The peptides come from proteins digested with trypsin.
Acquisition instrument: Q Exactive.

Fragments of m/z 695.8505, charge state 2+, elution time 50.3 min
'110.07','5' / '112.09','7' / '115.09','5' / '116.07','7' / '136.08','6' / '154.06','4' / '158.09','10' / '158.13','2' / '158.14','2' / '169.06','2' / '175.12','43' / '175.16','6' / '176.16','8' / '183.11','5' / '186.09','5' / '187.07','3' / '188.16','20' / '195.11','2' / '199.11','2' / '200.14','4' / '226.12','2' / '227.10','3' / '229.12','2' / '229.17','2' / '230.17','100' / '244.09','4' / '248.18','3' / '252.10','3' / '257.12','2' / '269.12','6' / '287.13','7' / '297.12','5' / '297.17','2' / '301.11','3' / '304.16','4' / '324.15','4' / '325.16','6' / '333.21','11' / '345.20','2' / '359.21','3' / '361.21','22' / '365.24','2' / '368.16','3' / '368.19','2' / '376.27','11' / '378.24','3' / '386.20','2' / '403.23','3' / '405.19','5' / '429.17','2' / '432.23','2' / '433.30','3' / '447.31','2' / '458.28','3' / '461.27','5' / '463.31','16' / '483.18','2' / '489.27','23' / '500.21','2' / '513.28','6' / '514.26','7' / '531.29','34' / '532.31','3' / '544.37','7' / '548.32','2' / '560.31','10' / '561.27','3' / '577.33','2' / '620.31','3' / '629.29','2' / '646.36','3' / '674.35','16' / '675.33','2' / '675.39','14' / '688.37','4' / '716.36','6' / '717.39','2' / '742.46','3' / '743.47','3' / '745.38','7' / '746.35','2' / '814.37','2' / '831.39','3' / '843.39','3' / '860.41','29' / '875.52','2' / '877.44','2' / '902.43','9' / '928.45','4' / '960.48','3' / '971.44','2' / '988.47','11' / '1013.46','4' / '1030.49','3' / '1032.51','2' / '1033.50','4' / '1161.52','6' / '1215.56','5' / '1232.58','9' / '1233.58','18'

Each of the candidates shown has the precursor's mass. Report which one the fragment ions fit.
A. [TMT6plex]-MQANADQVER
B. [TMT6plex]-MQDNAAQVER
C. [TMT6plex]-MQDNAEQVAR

Answer A: [TMT6plex]-MQANADQVER. Matched b and y ion counts: 14 for A, 10 for B and 5 for C.

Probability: 0.99
Fragment matches: intact tag at 230.17, y1+ at 175.12, y4+ at 531.29, b6+ at 860.41, b2+ at 489.27, b1+ at 361.21, b4+ at 674.35, b7+ at 988.47, a1+ at 333.21, b3+ at 560.31, y1-NH3+ at 158.09, y8+ at 902.43, b5+ at 745.38, immonium R-NH3 at 112.09, y2-NH3+ at 287.13, y4-NH3+ at 514.26, y4-H2O+ at 513.28, a2+ at 461.27, internal AN at 186.09, internal DQ at 244.09, y9-NH3+ at 1013.46, y2+ at 304.16, y9+ at 1030.49, y7+ at 831.39, a7+ at 960.48, a3+ at 532.31, internal NAD at 301.11, y3+ at 403.23, a4+ at 646.36, internal AD at 187.07, b6-NH3+ at 843.39, y3-NH3+ at 386.20, a5+ at 717.39, internal VE at 229.12, y7-NH3+ at 814.37, b7-NH3+ at 971.44, internal NADQ at 429.17, internal ANA at 257.12, y5-NH3+ at 629.29